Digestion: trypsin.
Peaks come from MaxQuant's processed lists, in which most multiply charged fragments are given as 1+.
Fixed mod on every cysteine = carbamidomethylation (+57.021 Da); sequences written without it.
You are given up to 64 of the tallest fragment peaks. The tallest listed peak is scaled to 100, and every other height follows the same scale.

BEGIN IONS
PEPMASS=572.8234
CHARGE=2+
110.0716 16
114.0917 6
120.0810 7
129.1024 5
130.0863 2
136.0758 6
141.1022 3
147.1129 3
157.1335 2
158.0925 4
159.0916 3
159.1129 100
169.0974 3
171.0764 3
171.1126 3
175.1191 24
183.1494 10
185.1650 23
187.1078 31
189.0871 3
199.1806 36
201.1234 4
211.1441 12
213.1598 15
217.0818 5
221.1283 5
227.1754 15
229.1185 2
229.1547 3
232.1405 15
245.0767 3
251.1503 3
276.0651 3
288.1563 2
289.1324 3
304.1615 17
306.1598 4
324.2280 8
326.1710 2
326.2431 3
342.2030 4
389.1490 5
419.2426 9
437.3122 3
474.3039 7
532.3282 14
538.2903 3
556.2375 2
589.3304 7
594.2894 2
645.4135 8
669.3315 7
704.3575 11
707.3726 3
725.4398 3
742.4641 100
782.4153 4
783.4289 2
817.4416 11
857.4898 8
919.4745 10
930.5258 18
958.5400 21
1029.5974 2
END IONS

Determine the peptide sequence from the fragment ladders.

With a charge of 2+, the precursor at m/z 572.8234 amounts to 1143.632 Da as a neutral molecule.

y ladder, starting at 19.018 for water plus a proton, read from the C-terminus:
y1 175.1191: +156.1013 = R
y2 306.1598: +131.0407 = M
y3 419.2426: +113.0828 = L/I
y4 532.3282: +113.0856 = L/I
y5 645.4135: +113.0853 = L/I
y6 742.4641: +97.0506 = P
y7 857.4898: +115.0257 = D
y8 958.5400: +101.0502 = T
Step from the last y ion to MH+: 186.10 = a gap (could be S + V, in either order)

b ions in order from the N-terminus, measured from a proton (1.007):
b2 187.1078: +186.1005 = a gap (could be S + V, in either order)
b3 288.1563: +101.0485 = T

Combined: [186.1005 Da]TDPLLLMR. These steps give only the mass of each gap. Leu and Ile weigh the same, so both are written L.

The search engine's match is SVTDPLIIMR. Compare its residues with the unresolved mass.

186.1005: SV, 186.100 by calculation
Its calculated mass is 1143.632 Da, and the precursor gives 1143.632.

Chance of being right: 99%
Marked peaks: y1 +R = 175.12; y2 +M = 306.16; y3 +I = 419.24; y4 +I = 532.33; y5 +L = 645.41; y6 +P = 742.46; y7 +D = 857.49; y8 +T = 958.54; b2 +SV = 187.11; b3 +T = 288.16; y1-NH3 = 158.09; y2-NH3 = 289.13; y6-NH3 = 725.44; b2-H2O = 169.10; a2 = 159.11; internal PL-CO = 183.15; internal TD-CO = 189.09; internal LI-CO = 199.18; internal VT = 201.12; internal PL = 211.14; internal TD = 217.08; internal LI = 227.18; internal PLI = 324.23; internal DPL = 326.17; internal PLII = 437.31